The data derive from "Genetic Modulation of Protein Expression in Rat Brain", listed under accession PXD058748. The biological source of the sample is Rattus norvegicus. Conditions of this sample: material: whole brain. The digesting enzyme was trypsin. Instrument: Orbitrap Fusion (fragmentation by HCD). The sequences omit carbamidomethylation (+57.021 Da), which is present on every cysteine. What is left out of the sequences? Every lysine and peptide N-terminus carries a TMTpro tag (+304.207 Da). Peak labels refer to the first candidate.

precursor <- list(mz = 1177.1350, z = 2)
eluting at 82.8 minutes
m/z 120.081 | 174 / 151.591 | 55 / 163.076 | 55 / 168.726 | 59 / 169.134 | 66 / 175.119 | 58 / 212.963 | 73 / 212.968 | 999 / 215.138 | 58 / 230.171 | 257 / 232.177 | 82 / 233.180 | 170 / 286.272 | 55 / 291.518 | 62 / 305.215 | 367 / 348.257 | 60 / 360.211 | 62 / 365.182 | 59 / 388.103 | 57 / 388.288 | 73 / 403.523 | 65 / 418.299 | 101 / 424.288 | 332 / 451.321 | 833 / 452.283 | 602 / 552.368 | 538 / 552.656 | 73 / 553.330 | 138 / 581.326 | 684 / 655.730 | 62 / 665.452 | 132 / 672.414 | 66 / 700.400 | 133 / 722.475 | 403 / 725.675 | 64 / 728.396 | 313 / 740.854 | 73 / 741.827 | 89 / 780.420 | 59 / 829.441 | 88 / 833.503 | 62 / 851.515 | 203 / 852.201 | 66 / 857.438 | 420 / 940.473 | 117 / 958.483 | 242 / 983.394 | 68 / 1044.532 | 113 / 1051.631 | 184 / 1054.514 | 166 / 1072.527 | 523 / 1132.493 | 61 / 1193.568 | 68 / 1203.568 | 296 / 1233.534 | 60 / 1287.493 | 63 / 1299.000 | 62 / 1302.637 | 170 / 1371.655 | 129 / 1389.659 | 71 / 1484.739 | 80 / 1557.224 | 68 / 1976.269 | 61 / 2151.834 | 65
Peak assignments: {"y1+": 451.32, "y2+": 552.37, "y3+": 665.45, "y4+": 722.48, "y5+": 851.52, "y7+": 1051.63, "b1+": 452.28, "b2+": 581.33, "b3+": 728.40, "b4+": 857.44, "b5+": 958.48, "b6+": 1072.53, "b7+": 1203.57, "b8+": 1302.64, "b9+": 1389.66, "y5-H2O+": 833.50, "b5-H2O+": 940.47, "b6-H2O+": 1054.51, "b9-H2O+": 1371.66, "b10-H2O+": 1484.74, "a1+": 424.29, "a2+": 553.33, "a3+": 700.40, "a4+": 829.44, "a6+": 1044.53, "internal LT": 215.14, "imm F": 120.08, "cleaved tag": 305.22}
Rank 1: FEFETNMVSLEGLTK (0.99)
Modifications: only the fixed ones | Molecular formula: C94[13C]14H171N19[15N]4O32S | Monoisotopic mass: 2352.2532 Da | Cleavages seen: 14 of 14 | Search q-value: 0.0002 | Source protein: Triple functional domain protein (Trio, F1M0Z1) | Residues: 177-191 | Protein's organism: Rattus norvegicus | Residues the ladder does not order: none